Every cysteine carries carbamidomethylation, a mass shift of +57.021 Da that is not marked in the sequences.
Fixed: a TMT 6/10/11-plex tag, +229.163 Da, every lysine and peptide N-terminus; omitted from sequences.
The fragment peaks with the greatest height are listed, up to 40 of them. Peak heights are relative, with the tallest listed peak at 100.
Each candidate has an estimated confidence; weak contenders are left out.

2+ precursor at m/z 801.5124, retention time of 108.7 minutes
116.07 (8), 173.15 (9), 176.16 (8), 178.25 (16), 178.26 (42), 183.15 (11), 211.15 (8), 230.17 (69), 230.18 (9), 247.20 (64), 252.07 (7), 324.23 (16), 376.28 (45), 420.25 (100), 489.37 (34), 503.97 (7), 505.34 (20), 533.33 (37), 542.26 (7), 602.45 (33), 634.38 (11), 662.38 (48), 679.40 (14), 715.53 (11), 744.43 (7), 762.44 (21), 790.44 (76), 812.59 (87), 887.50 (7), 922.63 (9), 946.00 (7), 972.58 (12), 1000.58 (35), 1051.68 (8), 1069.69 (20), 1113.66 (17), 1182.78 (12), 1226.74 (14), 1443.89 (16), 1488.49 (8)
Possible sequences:
1. W[Trp->Kynurenin]IEQPLLLK, probable, 90%
Modified residues: oxidation to kynurenine on W1
Calculated mass: 1600.9958 Da
Precursor mass error: +9.0 ppm
From protein: DNA mismatch repair protein MutS (mutS, Q24X61)
Position in protein: 305-313
Protein's organism: Desulfitobacterium hafniense
Precursor neutral mass: 1601.010 Da
Order not shown by the fragments: none
Fragment annotation:
internal PL-CO: 183.15
internal PL: 211.15
intact tag: 230.17
internal PLL: 324.23
y1: 376.28
b1: 420.25
y2: 489.37
a2: 505.34
b2: 533.33
y3: 602.45
a3: 634.38
b3: 662.38
y4: 715.53
a4: 762.44
b4: 790.44
y5: 812.59
b5: 887.50
a6: 972.58
b6: 1000.58
y7-H2O: 1051.68
y7: 1069.69
b7: 1113.66
y8: 1182.78
b8: 1226.74

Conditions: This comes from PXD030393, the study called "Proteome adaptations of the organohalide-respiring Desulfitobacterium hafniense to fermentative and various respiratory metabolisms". Sample: Desulfitobacterium hafniense DCB-2. Sample conditions: strain: DCB-2; material: cells; extract: OFF-Gel peptide fraction; fraction: 06. Cleaved with trypsin. Fragmentation: HCD; instrument: Orbitrap Fusion Lumos.